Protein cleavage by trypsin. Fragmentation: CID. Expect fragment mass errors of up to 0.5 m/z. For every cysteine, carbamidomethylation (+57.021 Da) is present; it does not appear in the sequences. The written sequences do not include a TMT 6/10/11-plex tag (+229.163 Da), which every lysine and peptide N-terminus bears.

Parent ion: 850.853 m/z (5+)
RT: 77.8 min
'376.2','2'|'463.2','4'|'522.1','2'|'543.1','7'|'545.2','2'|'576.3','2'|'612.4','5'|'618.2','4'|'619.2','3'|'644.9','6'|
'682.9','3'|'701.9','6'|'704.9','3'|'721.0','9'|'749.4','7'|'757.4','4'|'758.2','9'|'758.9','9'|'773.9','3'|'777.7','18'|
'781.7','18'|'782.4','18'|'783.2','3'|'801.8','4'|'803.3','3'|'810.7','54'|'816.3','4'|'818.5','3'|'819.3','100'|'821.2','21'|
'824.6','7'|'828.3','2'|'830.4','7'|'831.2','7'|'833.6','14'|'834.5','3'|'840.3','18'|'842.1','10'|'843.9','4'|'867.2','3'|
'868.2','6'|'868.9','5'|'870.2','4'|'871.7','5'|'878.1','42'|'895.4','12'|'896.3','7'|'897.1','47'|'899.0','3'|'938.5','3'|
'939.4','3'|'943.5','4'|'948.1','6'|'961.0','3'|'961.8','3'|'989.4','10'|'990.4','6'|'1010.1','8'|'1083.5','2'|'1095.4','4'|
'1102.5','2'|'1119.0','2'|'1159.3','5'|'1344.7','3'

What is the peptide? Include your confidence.
- GDFFPPERPQQLPHGLGGIGMGLGPGGQPIDANHLSK (confidence 0.99)

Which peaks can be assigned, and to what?
y1 376.2
y2 463.2
y3 576.3
y13++ 781.7
y14++ 810.7
y16++ 895.4
y18++ 989.4
b18+++ 721.0
b20+++ 777.7
b22+++ 840.3
b23+++ 878.1
b24++ 1344.7
b24+++ 897.1
b28+++ 1010.1
b21+++ or b12++ 821.2

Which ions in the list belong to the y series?
y1, y2, y3, y13, y14, y16 and y18.

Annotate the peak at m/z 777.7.
The ion at m/z 777.7 is b20+++, corresponding to the first 20 residues (GDFFPPERPQQLPHGLGGIG), charge 3+.

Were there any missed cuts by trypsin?
No missed sites.